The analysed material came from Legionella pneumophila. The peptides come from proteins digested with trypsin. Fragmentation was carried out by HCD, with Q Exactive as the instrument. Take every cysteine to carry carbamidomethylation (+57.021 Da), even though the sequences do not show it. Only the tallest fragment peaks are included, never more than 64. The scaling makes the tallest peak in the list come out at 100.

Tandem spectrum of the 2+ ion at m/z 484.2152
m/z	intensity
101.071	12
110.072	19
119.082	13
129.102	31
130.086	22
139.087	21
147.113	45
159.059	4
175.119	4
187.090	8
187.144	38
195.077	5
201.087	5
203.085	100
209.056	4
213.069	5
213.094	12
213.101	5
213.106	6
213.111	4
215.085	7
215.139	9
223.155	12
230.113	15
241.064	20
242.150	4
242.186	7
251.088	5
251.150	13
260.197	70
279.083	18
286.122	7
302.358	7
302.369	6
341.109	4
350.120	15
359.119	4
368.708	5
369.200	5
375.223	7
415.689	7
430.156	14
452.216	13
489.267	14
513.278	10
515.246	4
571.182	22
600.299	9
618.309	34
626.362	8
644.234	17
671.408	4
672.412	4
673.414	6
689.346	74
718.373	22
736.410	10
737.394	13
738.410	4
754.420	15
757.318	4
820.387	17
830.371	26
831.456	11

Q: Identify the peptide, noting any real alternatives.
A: M[+15.9949]MAENDLK
Reliability: highly likely, 95%

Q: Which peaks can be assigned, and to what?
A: 129.102 -> y1-H2O | 130.086 -> y1-NH3 | 147.113 -> y1 | 215.085 -> b2-CH4SO | 242.186 -> y2-H2O | 251.088 -> a2 | 260.197 -> y2 | 279.083 -> b2 | 286.122 -> b3-CH4SO | 341.109 -> int. END-H2O | 350.120 -> b3 | 359.119 -> int. END | 375.223 -> y3 | 430.156 -> int. AEND | 452.216 -> p-CH4SO++ | 489.267 -> y4 | 600.299 -> y5-H2O | 618.309 -> y5 | 644.234 -> b6-CH4SO | 689.346 -> y6 | 757.318 -> b7-CH4SO | 820.387 -> y7

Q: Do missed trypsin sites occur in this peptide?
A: Missed cleavages: none.